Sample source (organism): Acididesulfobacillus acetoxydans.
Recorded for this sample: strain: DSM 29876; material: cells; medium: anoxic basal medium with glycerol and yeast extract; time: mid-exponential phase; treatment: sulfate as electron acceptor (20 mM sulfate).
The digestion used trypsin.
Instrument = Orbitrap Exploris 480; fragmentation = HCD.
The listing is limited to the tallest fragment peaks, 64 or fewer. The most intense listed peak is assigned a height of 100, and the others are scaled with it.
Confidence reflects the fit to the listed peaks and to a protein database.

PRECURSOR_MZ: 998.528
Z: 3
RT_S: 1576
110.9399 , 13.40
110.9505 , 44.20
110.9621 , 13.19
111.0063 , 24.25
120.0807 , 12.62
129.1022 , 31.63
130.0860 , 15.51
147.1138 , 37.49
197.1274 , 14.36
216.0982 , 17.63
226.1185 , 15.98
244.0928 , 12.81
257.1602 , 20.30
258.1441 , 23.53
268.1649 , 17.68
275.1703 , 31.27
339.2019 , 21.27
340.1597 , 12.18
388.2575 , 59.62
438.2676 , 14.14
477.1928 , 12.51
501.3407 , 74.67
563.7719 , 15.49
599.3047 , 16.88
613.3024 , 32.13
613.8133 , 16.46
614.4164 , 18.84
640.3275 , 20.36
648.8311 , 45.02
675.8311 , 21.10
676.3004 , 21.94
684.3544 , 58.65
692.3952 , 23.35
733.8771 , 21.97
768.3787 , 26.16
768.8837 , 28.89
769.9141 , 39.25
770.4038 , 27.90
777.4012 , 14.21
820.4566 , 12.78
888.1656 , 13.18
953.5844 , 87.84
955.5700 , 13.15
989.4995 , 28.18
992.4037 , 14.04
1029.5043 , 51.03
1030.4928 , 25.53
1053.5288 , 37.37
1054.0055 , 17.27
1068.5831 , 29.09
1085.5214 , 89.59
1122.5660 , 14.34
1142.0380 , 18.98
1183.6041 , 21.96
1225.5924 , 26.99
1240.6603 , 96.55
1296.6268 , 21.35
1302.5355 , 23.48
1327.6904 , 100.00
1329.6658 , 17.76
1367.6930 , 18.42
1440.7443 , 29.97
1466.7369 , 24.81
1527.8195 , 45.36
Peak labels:
129.1022 → y1-H2O
130.0860 → y1-NH3
147.1138 → y1
197.1274 → int(PV)
216.0982 → int(SQ)
226.1185 → int(PQ)
244.0928 → b3-H2O
257.1602 → y2-H2O
258.1441 → y2-NH3
268.1649 → int(PVA)
275.1703 → y2
339.2019 → int(PVAA)
340.1597 → int(PNQ)
388.2575 → y3
477.1928 → b5
501.3407 → y4
563.7719 → b11(2+)
613.3024 → b12(2+)
614.4164 → y5
640.3275 → b13-NH3(2+)
648.8311 → b13(2+)
675.8311 → b14-NH3(2+)
676.3004 → b7
684.3544 → b14(2+)
733.8771 → b15(2+)
768.8837 → b16-NH3(2+)
777.4012 → b16(2+)
953.5844 → y8
1029.5043 → b10
1240.6603 → y11
1327.6904 → y12
1367.6930 → b14
1440.7443 → y13
1466.7369 → b15
1527.8195 → y14
Candidates, best first:
1. SSSQSAQKPQPVAAVSLSGDDPNQILLQK (confident)
PTMs: none
Calculated monoisotopic mass: 2992.5465 Da
Protein's organism: Acididesulfobacillus acetoxydans
Residues the ladder does not order: S1-S5, A6-Q7, K8-Q10, G19-D21, P22-Q24